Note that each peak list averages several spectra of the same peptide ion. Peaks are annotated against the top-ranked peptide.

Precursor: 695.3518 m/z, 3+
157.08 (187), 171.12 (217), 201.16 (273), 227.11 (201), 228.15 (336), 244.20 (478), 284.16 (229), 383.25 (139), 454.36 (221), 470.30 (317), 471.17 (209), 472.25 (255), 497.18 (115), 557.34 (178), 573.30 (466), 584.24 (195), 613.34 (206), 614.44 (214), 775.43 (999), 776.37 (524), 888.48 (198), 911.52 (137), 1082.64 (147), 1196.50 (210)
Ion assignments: 472.25: y(4); 573.30: y(5) +T; 775.43: y(7) +TT; 888.48: y(8) +I; 171.12: b(2) +IG; 284.16: b(3) +L; 470.30: b(4) +W; 584.24: b(6) +GG; 1196.50: b(13); 157.08: y(1)-18; 557.34: y(10)-18(2+); 776.37: y(7)+i
Peptide call: IGLWGGPGGSAQDITTTEAPR [good]
Formula: C90H142N26O31
Order taken from the database: I1-G2, P7-D13, E18-R21

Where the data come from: Taxon: Zea mays. Fragmentation was done with HCD. Low-resolution MS/MS; allow 0.5 m/z on fragment masses.